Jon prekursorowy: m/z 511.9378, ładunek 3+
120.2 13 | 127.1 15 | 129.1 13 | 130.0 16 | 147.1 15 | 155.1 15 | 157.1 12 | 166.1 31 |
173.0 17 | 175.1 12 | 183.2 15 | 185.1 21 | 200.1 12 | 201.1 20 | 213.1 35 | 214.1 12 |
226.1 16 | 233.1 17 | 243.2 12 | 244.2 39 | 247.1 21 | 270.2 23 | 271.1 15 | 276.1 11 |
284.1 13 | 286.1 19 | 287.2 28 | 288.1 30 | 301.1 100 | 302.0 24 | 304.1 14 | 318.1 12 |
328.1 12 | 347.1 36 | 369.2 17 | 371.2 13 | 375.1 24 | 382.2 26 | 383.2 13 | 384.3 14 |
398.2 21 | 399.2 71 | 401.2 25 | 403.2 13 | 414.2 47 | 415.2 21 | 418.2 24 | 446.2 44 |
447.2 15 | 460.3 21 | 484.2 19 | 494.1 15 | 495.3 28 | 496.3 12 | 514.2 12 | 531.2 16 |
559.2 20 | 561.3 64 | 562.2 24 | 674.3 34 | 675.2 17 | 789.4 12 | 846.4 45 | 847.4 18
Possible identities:
  VM(ox)AGALEGDIFIGPK (confidence 99%)
Formula: C69H112N16O21S
Calculated mass: 1532.7909 Da
Source protein: Alpha-centractin (Actr1a, P85515)
Precursor neutral mass: 1532.792 Da
Peaks accounted for: 147.1 is y1, 244.2 is y2, 301.1 is y3, 414.2 is y4, 561.3 is y5, 674.3 is y6, 789.4 is y7, 846.4 is y8, 247.1 is b2, 318.1 is b3, 375.1 is b4, 446.2 is b5, 559.2 is b6, 130.0 is y1-NH3, 226.1 is y2-H2O, 284.1 is y3-NH3, 347.1 is a4, 418.2 is a5, 531.2 is a6, 447.2 is b5 M+1, 562.2 is y5 M+1, 675.2 is y6 M+1, 847.4 is y8 M+1

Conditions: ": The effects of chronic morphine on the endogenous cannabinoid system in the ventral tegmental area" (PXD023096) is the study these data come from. Sample species: Rattus norvegicus. The study asks how repeated (sustained) morphine exposure alters the endogenous cannabinoid system in the rat ventral tegmental area. Ventral tegmental area tissue from rats given morphine or saline twice daily for five days was compared by label-free proteomics: eight rats, each lane cut into seven gel slices. Conditions of this sample: strain: Sprague Dawley; material: ventral tegmental area tissue; extract: RIPA lysate, SDS-PAGE in-gel trypsin digest. Measurements were performed with Orbitrap Fusion Lumos as the instrument. The fragment scans are low resolution (about ±0.5 m/z).